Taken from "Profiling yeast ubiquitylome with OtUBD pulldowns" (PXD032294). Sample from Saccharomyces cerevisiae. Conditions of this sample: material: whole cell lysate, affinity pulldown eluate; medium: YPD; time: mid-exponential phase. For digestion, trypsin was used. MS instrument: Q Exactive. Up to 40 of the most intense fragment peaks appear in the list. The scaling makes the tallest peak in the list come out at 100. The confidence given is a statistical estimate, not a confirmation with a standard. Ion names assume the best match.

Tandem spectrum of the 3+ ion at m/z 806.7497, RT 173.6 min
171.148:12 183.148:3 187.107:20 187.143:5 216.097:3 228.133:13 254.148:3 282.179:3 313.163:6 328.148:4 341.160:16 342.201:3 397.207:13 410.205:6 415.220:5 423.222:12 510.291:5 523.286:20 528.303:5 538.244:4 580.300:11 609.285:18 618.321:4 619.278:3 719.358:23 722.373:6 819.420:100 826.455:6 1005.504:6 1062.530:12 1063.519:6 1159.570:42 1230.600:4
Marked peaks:
423.222,y3+
538.244,y4+
609.285,y5+
722.373,y6+
819.420,y7+
1005.504,y8+
1062.530,y9+
1159.570,y10+
580.300,y10++
1230.600,y11+
187.107,b2+
415.220,b4+
528.303,b5+
826.455,b8+
282.179,b3-H2O+
397.207,b4-H2O+
510.291,b5-H2O+
216.097,TN internal
228.133,LN internal
341.160,PGW internal
342.201,LDL internal
Peptide call: SVLDLLNAFTNAPGWPIADFEK, 0.99
Modified residues: none; Elemental formula: C113H168N26O33; Mass error: +0.2 ppm; Intensity explained: 76%; Backbone bonds with an ion: 13 of 21; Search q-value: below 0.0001; Protein: Dihydroxyacetone kinase 1 (DAK1, P54838); Position in protein: 339-360; Species: Saccharomyces cerevisiae